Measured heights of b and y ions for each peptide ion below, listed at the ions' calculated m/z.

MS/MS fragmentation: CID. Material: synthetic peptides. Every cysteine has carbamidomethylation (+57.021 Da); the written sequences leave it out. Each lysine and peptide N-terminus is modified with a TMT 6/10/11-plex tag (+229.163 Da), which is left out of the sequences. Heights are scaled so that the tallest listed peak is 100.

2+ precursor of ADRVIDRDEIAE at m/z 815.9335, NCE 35
[301.207, 2] b1,[416.234, 20] b2,[450.261, 9] b6++,[528.312, 9] b7++,[530.269, 4] y9++,[572.335, 4] b3
[585.825, 54] b8++,[608.320, 13] y10++,[650.346, 18] b9++,[665.833, 2] y11++,[671.404, 3] b4,[706.888, 10] b10++
[732.352, 100] y6,[742.407, 37] b11++,[784.488, 40] b5,[847.379, 3] y7,[899.515, 72] b6,[960.463, 2] y8
[1059.532, 5] y9,[1215.633, 5] y10

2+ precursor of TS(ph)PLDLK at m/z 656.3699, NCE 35
[331.218, 3] b1,[376.276, 10] y1,[489.360, 50] y2,[498.216, 19] b2,[595.269, 1] b3,[604.387, 7] y3
[708.353, 6] b4,[814.524, 100] y5,[823.380, 26] b5,[936.464, 5] b6

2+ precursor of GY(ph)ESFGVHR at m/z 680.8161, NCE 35
[234.638, 3] y4++,[287.192, 9] b1,[312.178, 34] y2,[411.246, 13] y3,[416.209, 2] y7++,[468.268, 49] y4
[530.221, 10] b2,[537.724, 1] y8++,[593.760, 34] b8++,[615.336, 36] y5,[659.264, 63] b3,[702.368, 56] y6
[746.296, 9] b4,[831.411, 10] y7,[893.364, 24] b5,[950.386, 37] b6,[1049.454, 98] b7,[1074.440, 7] y8
[1186.513, 100] b8

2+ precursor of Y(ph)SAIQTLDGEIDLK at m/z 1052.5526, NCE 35
[376.276, 21] y1,[473.200, 16] b1,[489.360, 48] y2,[560.232, 5] b2,[604.387, 12] y3,[631.269, 12] b3
[680.880, 3] y10++,[717.471, 18] y4,[737.422, 5] y11++,[744.353, 24] b4,[772.940, 5] y12++,[816.456, 5] y13++
[846.513, 8] y5,[872.412, 23] b5,[903.535, 100] y6,[973.459, 27] b6,[1018.562, 30] y7,[1086.543, 10] b7
[1131.646, 11] y8,[1201.570, 88] b8,[1232.694, 16] y9,[1258.592, 4] b9,[1360.752, 8] y10,[1387.634, 8] b10
[1473.836, 6] y11,[1500.719, 11] b11,[1544.873, 3] y12,[1615.745, 32] b12,[1631.905, 11] y13,[1728.829, 10] b13